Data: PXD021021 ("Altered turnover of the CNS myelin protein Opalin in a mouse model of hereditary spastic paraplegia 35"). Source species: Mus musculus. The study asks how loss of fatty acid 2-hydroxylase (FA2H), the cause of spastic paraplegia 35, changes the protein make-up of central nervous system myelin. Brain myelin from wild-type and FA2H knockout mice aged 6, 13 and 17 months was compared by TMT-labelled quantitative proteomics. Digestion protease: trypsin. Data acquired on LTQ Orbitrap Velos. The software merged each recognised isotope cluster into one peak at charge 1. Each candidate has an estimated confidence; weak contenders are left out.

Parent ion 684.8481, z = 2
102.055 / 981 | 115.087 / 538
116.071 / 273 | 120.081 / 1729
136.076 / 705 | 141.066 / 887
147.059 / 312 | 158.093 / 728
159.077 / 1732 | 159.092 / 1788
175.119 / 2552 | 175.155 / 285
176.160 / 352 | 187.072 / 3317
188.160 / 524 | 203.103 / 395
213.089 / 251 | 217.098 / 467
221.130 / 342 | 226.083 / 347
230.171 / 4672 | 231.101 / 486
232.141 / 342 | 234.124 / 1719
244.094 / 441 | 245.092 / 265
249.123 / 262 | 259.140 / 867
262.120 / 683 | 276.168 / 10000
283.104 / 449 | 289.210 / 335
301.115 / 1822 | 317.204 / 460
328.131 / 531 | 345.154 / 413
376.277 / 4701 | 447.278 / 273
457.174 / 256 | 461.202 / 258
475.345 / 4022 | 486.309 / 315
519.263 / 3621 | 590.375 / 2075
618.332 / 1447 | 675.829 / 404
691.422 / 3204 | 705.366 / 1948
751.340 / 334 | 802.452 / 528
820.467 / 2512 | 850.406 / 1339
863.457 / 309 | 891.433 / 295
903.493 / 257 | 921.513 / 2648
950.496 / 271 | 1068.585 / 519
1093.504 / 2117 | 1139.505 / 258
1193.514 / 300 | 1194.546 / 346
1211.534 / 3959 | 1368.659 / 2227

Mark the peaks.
{"y1": 376.277, "y2": 475.345, "y3": 590.375, "y4": 691.422, "y5": 820.467, "y6": 921.513, "y7": 1068.585, "b2": 187.072, "b3": 301.115, "y5-H2O": 802.452, "y6-H2O": 903.493, "b3-H2O": 283.104, "a2": 159.077, "imm(E)": 102.055, "imm(F)": 120.081, "tag ion": 230.171}

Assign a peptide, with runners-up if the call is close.
* GENFTETDVK[+229.1629] (prob. 0.99)

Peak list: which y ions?
y1, y2, y3, y4, y5, y6 and y7.

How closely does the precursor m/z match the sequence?
The m/z should be 684.8459 in theory, so the error is +3.3 ppm.

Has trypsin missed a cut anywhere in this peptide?
No.

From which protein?
Major prion protein (Prnp, P04925), residues 194 to 203 (not unique: other genes encoding it, 1).